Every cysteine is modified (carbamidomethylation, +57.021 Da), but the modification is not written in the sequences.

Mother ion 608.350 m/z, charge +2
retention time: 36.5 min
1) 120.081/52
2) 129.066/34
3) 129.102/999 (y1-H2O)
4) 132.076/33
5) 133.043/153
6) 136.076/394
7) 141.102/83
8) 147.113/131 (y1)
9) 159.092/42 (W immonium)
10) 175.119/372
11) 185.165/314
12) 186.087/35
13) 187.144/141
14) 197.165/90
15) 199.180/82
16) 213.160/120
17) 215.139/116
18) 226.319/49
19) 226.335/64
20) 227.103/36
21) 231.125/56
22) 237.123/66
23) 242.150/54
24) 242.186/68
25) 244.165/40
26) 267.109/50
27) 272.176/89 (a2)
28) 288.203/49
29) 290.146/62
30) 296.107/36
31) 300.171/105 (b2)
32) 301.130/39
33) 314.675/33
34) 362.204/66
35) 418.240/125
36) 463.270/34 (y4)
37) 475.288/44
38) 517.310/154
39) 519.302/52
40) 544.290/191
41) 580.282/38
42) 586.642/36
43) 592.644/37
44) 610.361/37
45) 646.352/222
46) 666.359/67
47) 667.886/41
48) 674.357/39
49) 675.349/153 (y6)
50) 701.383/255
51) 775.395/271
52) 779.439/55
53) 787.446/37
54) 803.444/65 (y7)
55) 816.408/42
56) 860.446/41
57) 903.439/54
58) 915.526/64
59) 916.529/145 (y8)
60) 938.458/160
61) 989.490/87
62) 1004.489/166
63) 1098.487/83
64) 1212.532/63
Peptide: LWLKPDMGKK - fairly high, 90%
Protein match: Rabphilin-3A (Rph3a, P47709)
Location: 582-591
Organism: Rattus norvegicus
Neutral mass: 1214.685 Da
Order not fixed by the main ion series: L1-W2, P5-D6, M7-K9

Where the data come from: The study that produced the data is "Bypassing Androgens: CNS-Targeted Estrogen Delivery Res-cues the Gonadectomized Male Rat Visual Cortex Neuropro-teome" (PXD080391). Taxonomy: Rattus norvegicus. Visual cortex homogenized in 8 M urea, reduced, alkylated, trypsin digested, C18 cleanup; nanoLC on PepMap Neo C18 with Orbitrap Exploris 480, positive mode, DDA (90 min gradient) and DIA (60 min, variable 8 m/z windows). Digestion was done with trypsin. Instrument of acquisition: Orbitrap Exploris 480.